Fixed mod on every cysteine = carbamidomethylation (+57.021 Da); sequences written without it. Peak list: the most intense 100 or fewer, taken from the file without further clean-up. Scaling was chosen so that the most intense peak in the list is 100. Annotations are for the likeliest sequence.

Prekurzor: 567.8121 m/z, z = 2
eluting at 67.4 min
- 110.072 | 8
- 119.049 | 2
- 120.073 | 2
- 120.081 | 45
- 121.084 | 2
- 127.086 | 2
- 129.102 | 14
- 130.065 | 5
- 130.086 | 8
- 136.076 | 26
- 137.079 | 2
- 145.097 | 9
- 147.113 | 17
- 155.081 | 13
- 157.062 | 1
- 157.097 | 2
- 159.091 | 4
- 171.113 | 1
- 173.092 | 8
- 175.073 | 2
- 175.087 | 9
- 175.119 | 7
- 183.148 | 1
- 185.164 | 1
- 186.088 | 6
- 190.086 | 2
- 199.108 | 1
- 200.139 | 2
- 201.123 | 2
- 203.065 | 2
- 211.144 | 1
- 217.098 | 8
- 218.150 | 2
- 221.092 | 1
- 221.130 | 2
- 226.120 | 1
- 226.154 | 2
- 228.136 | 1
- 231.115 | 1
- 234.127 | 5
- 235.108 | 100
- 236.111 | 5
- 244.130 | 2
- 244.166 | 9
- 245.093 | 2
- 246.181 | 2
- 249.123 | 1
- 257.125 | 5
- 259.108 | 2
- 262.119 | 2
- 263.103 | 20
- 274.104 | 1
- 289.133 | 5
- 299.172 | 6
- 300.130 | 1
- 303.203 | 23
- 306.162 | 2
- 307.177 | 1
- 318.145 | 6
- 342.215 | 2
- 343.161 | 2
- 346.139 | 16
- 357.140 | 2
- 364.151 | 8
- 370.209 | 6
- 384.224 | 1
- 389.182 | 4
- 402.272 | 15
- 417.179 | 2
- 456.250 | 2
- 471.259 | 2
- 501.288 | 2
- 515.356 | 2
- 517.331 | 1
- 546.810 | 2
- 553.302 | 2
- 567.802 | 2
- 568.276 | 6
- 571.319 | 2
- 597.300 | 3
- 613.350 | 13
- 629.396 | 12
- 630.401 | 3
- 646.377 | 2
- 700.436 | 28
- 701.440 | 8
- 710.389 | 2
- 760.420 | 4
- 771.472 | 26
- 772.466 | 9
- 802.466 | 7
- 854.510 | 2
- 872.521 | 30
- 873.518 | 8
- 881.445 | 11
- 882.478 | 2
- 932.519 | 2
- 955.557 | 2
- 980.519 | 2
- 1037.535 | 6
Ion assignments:
- 147.113: y1
- 246.181: y2
- 303.203: y3
- 402.272: y4
- 515.356: y5
- 629.396: y6
- 700.436: y7
- 771.472: y8
- 872.521: y9
- 263.103: b2
- 364.151: b3
- 129.102: y1-H2O
- 130.086: y1-NH3
- 854.510: y9-H2O
- 501.288: y10-H2O++
- 245.093: b2-H2O
- 346.139: b3-H2O
- 417.179: b4-H2O
- 235.108: a2
- 145.097: internal TA-CO
- 155.081: internal TA-H2O
- 157.097: internal VG
- 173.092: internal TA
- 186.088: internal AN
- 200.139: internal NL-CO
- 221.130: internal FT-CO
- 226.120: internal TAA-H2O
- 228.136: internal NL
- 231.115: internal FT-H2O
- 244.130: internal TAA
- 249.123: internal FT
- 257.125: internal AAN
- 299.172: internal ANL
- 370.209: internal AANL
- 384.224: internal NLVG
- 120.081: immonium F
- 121.084: immonium F M+1
- 236.111: a2 M+1
- 630.401: y6 M+1
- 701.440: y7 M+1
- 873.518: y9 M+1
Match: DFTAANLVGVK - 0.99
Modifications: none; Chemical formula: C51H83N13O16; Matched intensity: 68%; Bonds covered: 9 of 10; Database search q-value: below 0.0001; Protein match: Alpha-galactosidase (LOC101245945, A0A3Q7GGD9); Residues: 292-302; Protein's organism: Solanum lycopersicum; Residues the ladder does not order: D1-F2

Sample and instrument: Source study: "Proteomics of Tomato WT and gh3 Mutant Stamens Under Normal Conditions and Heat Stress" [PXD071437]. The sample was sourced from Solanum lycopersicum. Sample conditions: strain: Micro-Tom; material: stamens from 10 mm floral buds. Proteins were digested with trypsin. MS instrument: Q Exactive.